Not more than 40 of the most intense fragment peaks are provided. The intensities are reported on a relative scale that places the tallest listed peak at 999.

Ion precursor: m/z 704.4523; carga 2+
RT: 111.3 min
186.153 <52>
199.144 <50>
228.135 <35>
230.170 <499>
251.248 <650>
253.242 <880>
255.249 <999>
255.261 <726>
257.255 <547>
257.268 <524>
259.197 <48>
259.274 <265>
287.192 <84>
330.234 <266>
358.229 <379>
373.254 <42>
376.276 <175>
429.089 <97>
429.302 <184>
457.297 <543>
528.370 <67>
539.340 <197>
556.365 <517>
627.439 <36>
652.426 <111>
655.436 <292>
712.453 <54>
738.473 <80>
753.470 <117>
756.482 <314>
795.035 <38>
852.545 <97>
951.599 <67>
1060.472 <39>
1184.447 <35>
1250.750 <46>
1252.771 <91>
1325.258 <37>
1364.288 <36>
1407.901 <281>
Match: (tmt)-GAVVVTIYK(tmt)
Estimated confidence: very strong, 99%
Elemental formula: C61[13C]8H116N12[15N]2O16; Precursor mass error: -0.2 ppm; Share of listed intensity explained: 45%; Bonds covered: 8 of 8; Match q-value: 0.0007; Source protein: Sterol carrier protein 2 (A0A3Q2CYW3); Species: Cyprinodon variegatus; Precursor neutral mass: 1406.890 Da; Peptide ends: one end was not made by the enzyme; Order not shown by the fragments: none
Fragment assignments:
intact tag: 230.17
a1+: 259.20
b1+: 287.19
a2+: 330.23
b2+: 358.23
y1+: 376.28
a3+: 429.30
b3+: 457.30
a4+: 528.37
y2+: 539.34
b4+: 556.37
a5+: 627.44
y3+: 652.43
b5+: 655.44
b6-H2O+: 738.47
y4+: 753.47
b6+: 756.48
y5+: 852.55
y6+: 951.60
precursor+: 1407.90

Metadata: The biological source of the sample is Cyprinodon variegatus. The protease here was trypsin. Spectra were acquired on LTQ Orbitrap Elite.